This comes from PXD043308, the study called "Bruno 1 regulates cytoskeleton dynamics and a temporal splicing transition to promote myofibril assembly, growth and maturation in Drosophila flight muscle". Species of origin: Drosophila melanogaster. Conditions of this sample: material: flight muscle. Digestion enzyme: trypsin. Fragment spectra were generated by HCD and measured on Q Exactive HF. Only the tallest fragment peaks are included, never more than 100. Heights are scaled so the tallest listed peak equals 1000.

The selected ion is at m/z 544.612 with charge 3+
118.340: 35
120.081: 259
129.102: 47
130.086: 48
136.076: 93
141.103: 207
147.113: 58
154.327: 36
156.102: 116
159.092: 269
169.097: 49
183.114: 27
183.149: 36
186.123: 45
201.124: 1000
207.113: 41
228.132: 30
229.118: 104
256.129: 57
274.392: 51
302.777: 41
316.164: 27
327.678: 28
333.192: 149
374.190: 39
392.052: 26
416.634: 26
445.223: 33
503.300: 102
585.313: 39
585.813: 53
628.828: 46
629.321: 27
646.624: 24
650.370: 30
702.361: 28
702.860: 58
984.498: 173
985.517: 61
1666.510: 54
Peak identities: a2 at 201.124, imm. W at 159.092, imm. F at 120.081, y8 at 984.498, y2 at 333.192, b2 at 229.118, y4 at 503.300, imm. Y at 136.076, y1 at 147.113, y9^2 13C at 585.813, y1-NH3 at 130.086, y1-H2O at 129.102, y10^2 at 628.828, y9^2 at 585.313, y5 at 650.370, y11^2 at 702.361, y2-NH3 at 316.164
Assignment: DIFSK(cam)GYNFGLWK, probability 0.75
Neutral mass: 1630.814 Da